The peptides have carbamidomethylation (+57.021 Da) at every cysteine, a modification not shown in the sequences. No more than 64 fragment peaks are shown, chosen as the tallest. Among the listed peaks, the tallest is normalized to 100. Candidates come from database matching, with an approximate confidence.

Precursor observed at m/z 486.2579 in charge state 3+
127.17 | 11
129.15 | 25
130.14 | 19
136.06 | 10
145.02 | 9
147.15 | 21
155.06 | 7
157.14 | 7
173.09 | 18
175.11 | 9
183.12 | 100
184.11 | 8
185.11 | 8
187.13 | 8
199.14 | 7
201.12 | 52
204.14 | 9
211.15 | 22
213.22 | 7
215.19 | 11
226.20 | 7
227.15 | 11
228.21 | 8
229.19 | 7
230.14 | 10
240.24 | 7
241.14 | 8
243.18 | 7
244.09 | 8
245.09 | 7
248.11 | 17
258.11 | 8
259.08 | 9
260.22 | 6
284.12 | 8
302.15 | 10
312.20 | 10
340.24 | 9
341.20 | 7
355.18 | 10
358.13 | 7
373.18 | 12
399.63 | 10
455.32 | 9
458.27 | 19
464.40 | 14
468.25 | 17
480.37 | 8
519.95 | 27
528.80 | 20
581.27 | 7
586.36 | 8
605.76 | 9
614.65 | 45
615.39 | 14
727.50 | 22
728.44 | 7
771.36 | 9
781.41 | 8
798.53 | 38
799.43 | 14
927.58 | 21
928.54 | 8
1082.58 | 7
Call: EVGDEEALRPLTK (prob. 99%)
Modified residues: none | Error: -3.5 ppm | Intensity explained: 48% | Backbone bonds with an ion: 8 of 12 | Protein match: Nestin (NES, P48681) | Residues: 682-694 | Neutral mass: 1455.752 Da
Peak assignments:
127.17 | 11 ?
129.15 | 25 y1-H2O
130.14 | 19 ?
136.06 | 10 ?
145.02 | 9 ?
147.15 | 21 y1
155.06 | 7 ?
157.14 | 7 ?
173.09 | 18 ?
175.11 | 9 ?
183.12 | 100 ?
184.11 | 8 ?
185.11 | 8 ?
187.13 | 8 ?
199.14 | 7 ?
201.12 | 52 a2
204.14 | 9 ?
211.15 | 22 b2-H2O
213.22 | 7 ?
215.19 | 11 ?
226.20 | 7 ?
227.15 | 11 ?
228.21 | 8 ?
229.19 | 7 ?
230.14 | 10 y2-H2O or y4 2+
240.24 | 7 ?
241.14 | 8 ?
243.18 | 7 ?
244.09 | 8 ?
245.09 | 7 ?
248.11 | 17 y2
258.11 | 8 a3
259.08 | 9 ?
260.22 | 6 ?
284.12 | 8 ?
302.15 | 10 ?
312.20 | 10 ?
340.24 | 9 ?
341.20 | 7 ?
355.18 | 10 ?
358.13 | 7 ?
373.18 | 12 a4
399.63 | 10 ?
455.32 | 9 y8-H2O 2+
458.27 | 19 y4
464.40 | 14 y8 2+
468.25 | 17 ?
480.37 | 8 precursor-H2O 3+
519.95 | 27 y9-H2O 2+
528.80 | 20 y9 2+
581.27 | 7 ?
586.36 | 8 y10 2+
605.76 | 9 b11 2+ or y11-H2O 2+
614.65 | 45 y11 2+ or y5
615.39 | 14 ?
727.50 | 22 y6
728.44 | 7 y6 13C
771.36 | 9 ?
781.41 | 8 ?
798.53 | 38 y7
799.43 | 14 y7 13C
927.58 | 21 y8
928.54 | 8 y8 13C
1082.58 | 7 ?

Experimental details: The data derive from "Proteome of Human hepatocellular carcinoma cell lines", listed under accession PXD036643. The material is from Homo sapiens. Cells lysed in T-PER with sonication, FASP trypsin digestion, high-pH reversed-phase tip fractionation into six fractions; nanoLC C18 80-min gradient on Orbitrap Fusion Lumos, DDA with HCD and ion-trap MS2. Recorded for this sample: run type: fraction series; strain: HCCLM3; material: cultured cells; health: hepatocellular carcinoma; medium: DMEM with 10% fetal bovine serum; extract: whole-cell lysate tryptic peptides, high-pH reversed-phase fractionated; fraction: 1. Proteins were proteolysed with trypsin. The method of fragmentation was HCD. Fragment masses are of low resolution, good to about 0.5 m/z.